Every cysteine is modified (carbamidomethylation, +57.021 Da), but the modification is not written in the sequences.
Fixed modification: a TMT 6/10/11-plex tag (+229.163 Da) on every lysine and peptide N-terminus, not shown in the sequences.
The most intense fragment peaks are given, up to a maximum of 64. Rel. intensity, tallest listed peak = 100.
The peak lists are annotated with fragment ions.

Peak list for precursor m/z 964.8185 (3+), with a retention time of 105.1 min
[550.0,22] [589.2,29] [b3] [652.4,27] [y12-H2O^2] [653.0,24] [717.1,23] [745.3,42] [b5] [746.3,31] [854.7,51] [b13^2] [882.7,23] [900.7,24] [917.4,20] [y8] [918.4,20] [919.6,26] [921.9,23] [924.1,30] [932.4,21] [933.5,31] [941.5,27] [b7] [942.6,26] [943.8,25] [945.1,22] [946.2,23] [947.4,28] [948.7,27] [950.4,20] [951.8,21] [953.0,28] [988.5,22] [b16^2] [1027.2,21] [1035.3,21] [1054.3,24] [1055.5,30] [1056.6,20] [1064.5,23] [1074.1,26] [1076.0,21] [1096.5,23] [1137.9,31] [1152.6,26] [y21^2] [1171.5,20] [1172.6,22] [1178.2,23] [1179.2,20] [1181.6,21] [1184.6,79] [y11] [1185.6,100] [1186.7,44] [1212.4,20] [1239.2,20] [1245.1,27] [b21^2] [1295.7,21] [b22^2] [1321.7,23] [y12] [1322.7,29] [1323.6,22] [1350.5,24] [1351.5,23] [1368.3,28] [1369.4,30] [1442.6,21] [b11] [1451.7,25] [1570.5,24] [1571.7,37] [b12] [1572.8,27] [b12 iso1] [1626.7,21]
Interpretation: EDDGVPVICQ(deam)VEHPAVTGNLQTQR
Probability correct: 50%
Precursor neutral mass: 2891.434 Da

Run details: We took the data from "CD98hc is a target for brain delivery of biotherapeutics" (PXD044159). Source organism: Homo sapiens. The peptides come from proteins digested with trypsin. Fragment spectra were generated by CID and measured on Orbitrap Fusion. Fragment tolerance: 0.5 m/z.